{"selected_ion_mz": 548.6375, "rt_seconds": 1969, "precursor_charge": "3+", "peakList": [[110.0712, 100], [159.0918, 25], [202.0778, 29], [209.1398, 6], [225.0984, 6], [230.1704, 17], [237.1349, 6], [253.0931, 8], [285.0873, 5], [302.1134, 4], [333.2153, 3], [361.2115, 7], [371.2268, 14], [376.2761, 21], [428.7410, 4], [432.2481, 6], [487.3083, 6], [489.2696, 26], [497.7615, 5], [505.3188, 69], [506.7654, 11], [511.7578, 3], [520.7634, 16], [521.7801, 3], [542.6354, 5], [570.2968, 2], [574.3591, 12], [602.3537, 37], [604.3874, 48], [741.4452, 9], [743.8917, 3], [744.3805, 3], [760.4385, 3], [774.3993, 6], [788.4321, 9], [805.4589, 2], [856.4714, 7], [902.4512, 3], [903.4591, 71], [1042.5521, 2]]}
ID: (tmt)-MAGIWDHVEK(tmt)
ID confidence: 0.99
Modified residues: a TMT 6/10/11-plex tag on the N-terminus and a TMT 6/10/11-plex tag on K10
Elemental formula: C69[13C]8H120N16[15N]2O19S
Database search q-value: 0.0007
Measured neutral mass: 1642.891 Da
Annotated peaks:
110.0712,imm. H
159.0918,imm. W
209.1398,internal-HV-CO
225.0984,internal-DH-CO
230.1704,tag ion
237.1349,internal-HV
253.0931,internal-DH
302.1134,internal-WD
333.2153,a1
361.2115,b1
371.2268,y4 2+
376.2761,y1
428.7410,y5 2+
432.2481,b2
487.3083,y2-H2O
489.2696,b3
505.3188,y2
511.7578,b7-H2O 2+
520.7634,b7 2+
521.7801,y6 2+
542.6354,precursor-H2O 3+
570.2968,b8 2+
574.3591,a4
602.3537,b4
604.3874,y3
741.4452,y4
760.4385,a5
788.4321,b5
856.4714,y5
903.4591,b6
1042.5521,y6

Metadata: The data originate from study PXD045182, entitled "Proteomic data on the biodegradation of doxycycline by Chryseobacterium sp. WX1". This sample is of Chryseobacterium sp. P567 origin. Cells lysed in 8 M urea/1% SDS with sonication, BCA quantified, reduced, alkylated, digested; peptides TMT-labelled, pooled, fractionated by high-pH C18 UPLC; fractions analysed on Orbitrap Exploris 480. Recorded for this sample: strain: WX1; material: cells; time: 24 h; medium: doxycycline degradation medium. Proteolysis: trypsin. The instrument was Orbitrap Exploris 480, and the fragmentation method was HCD.